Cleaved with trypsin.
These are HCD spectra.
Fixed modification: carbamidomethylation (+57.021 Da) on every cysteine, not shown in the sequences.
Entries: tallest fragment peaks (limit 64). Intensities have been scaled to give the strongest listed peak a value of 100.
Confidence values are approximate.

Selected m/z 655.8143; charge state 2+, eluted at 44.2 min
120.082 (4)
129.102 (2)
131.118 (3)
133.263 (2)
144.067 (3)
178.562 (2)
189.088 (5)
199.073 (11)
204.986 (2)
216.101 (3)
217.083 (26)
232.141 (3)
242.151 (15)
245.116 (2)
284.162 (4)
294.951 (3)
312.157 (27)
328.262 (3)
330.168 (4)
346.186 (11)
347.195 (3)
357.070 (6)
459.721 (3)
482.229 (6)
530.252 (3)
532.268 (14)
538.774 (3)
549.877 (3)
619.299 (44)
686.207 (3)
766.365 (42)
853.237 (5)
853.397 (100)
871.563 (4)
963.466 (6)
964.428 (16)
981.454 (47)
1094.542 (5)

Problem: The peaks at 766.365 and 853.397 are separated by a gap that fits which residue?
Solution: Gap 87.032: serine (S), residue mass 87.032.

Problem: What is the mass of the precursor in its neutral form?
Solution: In daltons, 1309.614, from (m/z − 1.00728) × 2.

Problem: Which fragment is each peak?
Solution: [(120.08, "Imm-F"), (189.09, "a2"), (199.07, "b2-18"), (217.08, "b2"), (232.14, "y2"), (242.15, "internal-LQ"), (312.16, "b3-18"), (330.17, "b3"), (346.19, "y3"), (482.23, "y8-18^2"), (532.27, "y4"), (538.77, "y9-18^2"), (619.30, "y5"), (766.37, "y6"), (853.40, "y7"), (964.43, "y8-17"), (981.45, "y8"), (1094.54, "y9")]

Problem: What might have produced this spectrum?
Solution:
* DTLQSFSWNGR, high, 99%